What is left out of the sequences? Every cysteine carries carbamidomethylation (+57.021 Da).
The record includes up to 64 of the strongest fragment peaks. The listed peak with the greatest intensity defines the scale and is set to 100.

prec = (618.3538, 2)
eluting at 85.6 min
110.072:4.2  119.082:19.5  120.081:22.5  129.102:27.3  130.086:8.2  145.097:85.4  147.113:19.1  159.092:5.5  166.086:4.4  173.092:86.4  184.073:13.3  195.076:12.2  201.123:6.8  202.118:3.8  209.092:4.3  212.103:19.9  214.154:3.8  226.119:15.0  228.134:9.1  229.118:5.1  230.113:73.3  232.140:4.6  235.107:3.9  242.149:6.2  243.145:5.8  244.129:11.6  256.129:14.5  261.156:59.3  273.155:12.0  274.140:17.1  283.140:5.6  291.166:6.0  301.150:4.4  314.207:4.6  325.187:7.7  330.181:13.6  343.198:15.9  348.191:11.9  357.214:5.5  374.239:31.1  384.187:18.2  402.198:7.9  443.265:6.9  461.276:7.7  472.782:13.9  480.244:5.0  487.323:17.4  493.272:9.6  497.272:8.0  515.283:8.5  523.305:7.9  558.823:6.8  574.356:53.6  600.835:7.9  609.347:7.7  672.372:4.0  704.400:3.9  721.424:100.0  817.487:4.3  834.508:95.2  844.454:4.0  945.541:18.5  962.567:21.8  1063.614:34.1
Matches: {"TATQLFSLLNK": "99%"}
Theoretical neutral mass: 1234.6921 Da
Mass error: +0.7 ppm
Share of listed intensity explained: 88%
Bonds covered: 9 of 10
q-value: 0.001
Protein match: 60S ribosomal protein L8 (A0A0F7SPL4)
Precursor neutral mass: 1234.693 Da
Peptide ends: one end was not made by the enzyme
Residues the ladder does not order: T1-A2
Peak labels:
120.081	imm(F)
129.102	y1-H2O
130.086	y1-NH3
145.097	a2
147.113	y1
173.092	b2
201.123	internal-SL
202.118	internal-TQ-CO
212.103	internal-TQ-H2O
214.154	internal-QL-CO
228.134	internal-LN
230.113	internal-TQ
235.107	internal-FS
242.149	internal-QL
243.145	y2-H2O
244.129	y2-NH3
256.129	b3-H2O
261.156	y2
274.140	b3
283.140	internal-ATQ-H2O
301.150	internal-ATQ
314.207	internal-SLL
325.187	internal-TQL-H2O
330.181	internal-LFS-H2O
343.198	internal-TQL
348.191	internal-LFS
357.214	y3-NH3
374.239	y3
384.187	b4-H2O
402.198	b4
461.276	internal-LFSL
472.782	y8-H2O++
487.323	y4
497.272	b5-H2O
515.283	b5
523.305	y9-H2O++
558.823	y10-H2O++
574.356	y5
609.347	parent-H2O++
704.400	y6-NH3
721.424	y6
817.487	y7-NH3
834.508	y7
844.454	b8-H2O
945.541	y8-NH3
962.567	y8
1063.614	y9

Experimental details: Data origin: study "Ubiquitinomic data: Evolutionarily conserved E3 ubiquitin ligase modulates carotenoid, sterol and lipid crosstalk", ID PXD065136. The analysed material came from Phaffia rhodozyma. Conditions of this sample: strain: CBS 6938; material: cells; time: 12 h culture; extract: K-ε-GG ubiquitin remnant peptide enrichment. Digestion: trypsin. MS/MS on Q Exactive HF-X, fragmentation by HCD.